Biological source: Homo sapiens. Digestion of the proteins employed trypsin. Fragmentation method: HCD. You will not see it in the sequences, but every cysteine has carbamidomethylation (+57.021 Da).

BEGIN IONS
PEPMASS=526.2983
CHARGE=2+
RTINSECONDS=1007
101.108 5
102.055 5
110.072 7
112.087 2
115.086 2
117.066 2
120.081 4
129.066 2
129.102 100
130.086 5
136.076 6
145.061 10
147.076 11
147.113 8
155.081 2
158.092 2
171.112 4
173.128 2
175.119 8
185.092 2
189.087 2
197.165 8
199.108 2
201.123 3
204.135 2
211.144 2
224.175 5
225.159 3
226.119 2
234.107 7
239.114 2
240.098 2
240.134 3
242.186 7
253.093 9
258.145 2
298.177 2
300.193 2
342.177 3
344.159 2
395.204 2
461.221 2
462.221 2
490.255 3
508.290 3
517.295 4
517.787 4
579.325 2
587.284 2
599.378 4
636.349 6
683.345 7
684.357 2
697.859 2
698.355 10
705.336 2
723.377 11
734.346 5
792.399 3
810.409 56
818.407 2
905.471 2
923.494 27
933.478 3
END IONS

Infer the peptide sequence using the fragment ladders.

Precursor (2+) at m/z 526.2983: neutral mass 1050.582 Da.

y series, read from the C-terminus, starting from water plus a proton (19.018):
y1 175.119: +156.101 = R
y3 395.204: +220.085 = maybe G + Y; order not shown
y4 508.290: +113.086 = L/I
y5 579.325: +71.035 = A
y6 636.349: +57.024 = G
y7 723.377: +87.028 = S
y8 810.409: +87.032 = S
y9 923.494: +113.085 = L/I
Whole peptide (MH+) minus the last y ion: 128.10 = K

Putting the steps together: KLSSGAL<220.085>R. This is not a full sequence. Read L as L or I.

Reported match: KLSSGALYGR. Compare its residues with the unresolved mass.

- YG: calculated 220.085, observed 220.085
Total: 1050.582 Da calculated, 1050.582 Da from the precursor.

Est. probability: 99%
Fragment ions: 101.108 (a1), 112.087 (Imm-R-17), 136.076 (Imm-Y), 158.092 (y1-17), 175.119 (y1), 224.175 (b2-18), 225.159 (b2-17), 242.186 (b2), 395.204 (y3), 508.290 (y4), 517.295 (precursor-18^2), 517.787 (precursor-17^2), 579.325 (y5), 636.349 (y6), 723.377 (y7), 792.399 (y8-18), 810.409 (y8), 923.494 (y9)